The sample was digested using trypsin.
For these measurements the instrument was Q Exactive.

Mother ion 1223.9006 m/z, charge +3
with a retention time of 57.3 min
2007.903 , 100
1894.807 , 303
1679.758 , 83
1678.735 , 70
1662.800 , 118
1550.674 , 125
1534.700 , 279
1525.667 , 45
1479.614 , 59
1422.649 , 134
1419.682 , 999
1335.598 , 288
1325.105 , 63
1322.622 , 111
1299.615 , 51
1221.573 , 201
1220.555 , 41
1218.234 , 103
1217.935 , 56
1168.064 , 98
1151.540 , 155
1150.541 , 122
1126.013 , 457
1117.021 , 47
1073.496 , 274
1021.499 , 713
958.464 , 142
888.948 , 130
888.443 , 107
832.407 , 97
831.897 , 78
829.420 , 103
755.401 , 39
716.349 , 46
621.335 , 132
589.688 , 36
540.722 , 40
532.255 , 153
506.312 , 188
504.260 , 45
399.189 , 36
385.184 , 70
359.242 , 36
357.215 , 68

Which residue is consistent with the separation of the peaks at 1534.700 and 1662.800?
Gap: 128.100 | Match: lysine (K) | Residue mass: 128.095

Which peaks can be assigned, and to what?
1419.68 -> y13, 1021.50 -> y9, 1126.01 -> b20 2+, 1894.81 -> b17, 1335.60 -> b11, 1534.70 -> y14, 1073.50 -> b9, 1221.57 -> y11, 506.31 -> y4, 1151.54 -> y10 M+1, 532.26 -> b4, 958.46 -> b8, 621.34 -> y5, 888.95 -> y16 2+ M+1, 1550.67 -> b14, 1150.54 -> y10, 1662.80 -> y15, 1322.62 -> y12, 888.44 -> y16 2+, 829.42 -> b7, 1218.23 -> p-NH3 3+, 2007.90 -> b18, 1168.06 -> y22 2+, 831.90 -> y15 2+, 385.18 -> b3, 1678.74 -> b15, 357.22 -> internal DIK, 1325.11 -> b24 2+, 1117.02 -> b20-H2O 2+, 716.35 -> b6, 504.26 -> a4, 1220.56 -> b10, 399.19 -> internal PTAE, 359.24 -> y3

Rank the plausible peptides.
[+42.0106]-ADRFPSLEDFDSGAQTDIKDPTAEPSTDDFLAR
Reliability: 0.99

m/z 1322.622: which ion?
The ion observed at m/z 1322.622 is y12. It represents the last 12 residues (TAEPSTDDFLAR), charge 1+.